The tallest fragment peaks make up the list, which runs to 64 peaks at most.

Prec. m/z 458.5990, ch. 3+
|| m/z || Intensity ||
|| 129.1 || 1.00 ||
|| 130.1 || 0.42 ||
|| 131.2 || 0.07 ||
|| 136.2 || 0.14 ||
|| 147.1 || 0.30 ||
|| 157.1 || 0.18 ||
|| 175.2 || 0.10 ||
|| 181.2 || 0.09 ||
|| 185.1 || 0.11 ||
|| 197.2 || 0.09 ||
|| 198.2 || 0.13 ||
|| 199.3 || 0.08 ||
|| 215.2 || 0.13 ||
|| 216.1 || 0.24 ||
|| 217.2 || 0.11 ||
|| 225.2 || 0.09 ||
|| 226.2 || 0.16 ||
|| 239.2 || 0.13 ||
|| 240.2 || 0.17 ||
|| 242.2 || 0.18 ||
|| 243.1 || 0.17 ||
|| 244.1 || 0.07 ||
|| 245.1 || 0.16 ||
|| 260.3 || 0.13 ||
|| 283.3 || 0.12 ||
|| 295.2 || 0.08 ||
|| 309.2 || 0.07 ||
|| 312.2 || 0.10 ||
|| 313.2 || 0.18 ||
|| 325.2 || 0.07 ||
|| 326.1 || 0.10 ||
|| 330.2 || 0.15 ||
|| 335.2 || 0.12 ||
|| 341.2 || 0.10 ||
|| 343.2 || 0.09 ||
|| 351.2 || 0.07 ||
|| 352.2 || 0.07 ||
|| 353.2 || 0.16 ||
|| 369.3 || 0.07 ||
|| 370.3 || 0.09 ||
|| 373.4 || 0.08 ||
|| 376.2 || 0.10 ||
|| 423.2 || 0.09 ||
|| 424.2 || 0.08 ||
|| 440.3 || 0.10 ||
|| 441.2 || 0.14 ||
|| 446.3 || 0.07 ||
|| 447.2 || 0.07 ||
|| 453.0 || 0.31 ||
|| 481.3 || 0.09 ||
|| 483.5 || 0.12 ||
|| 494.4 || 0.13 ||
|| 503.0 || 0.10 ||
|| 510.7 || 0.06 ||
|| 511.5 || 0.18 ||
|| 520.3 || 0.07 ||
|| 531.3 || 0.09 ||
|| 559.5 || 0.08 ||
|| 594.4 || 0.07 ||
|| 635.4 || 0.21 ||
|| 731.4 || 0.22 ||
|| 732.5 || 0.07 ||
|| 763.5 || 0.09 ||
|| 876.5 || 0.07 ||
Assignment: QKLQLKDEMLK
Confidence: 0.99
Modifications: none
Monoisotopic mass: 1372.7748 Da
Matched intensity: 40%
Backbone bonds with an ion: 8 of 10
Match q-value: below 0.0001
Source protein: Uncharacterized protein YdcH (ydcH, P0ACW6)
Position in protein: 54-64
Observed mass: 1372.775 Da
Order not fixed by the main ion series: Q1-K2, E8-M9
Explained peaks:
129.1: b2²⁺ or y1-H2O
147.1: y1
239.2: b2-H2O
240.2: b2-NH3
242.2: y2-H2O
260.3: y2
309.2: y5-H2O²⁺
352.2: b3-H2O
353.2: b3-NH3
370.3: b3 or b6²⁺
453.0: parent-H2O³⁺
481.3: b4-NH3
483.5: b8-H2O²⁺
503.0: y8²⁺
520.3: y4
559.5: y9²⁺
594.4: b5-NH3
635.4: y5
763.5: y6
876.5: y7

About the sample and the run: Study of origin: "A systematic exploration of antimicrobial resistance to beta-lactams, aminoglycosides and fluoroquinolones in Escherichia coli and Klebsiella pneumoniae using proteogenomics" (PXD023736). The sample under study is from Escherichia coli. Sample details: material: cell pellet; medium: Mueller-Hinton II broth; time: overnight culture. Enzyme: trypsin. Spectra were recorded on Orbitrap Fusion Lumos using HCD fragmentation. Fragment masses are of low resolution, good to about 0.5 m/z.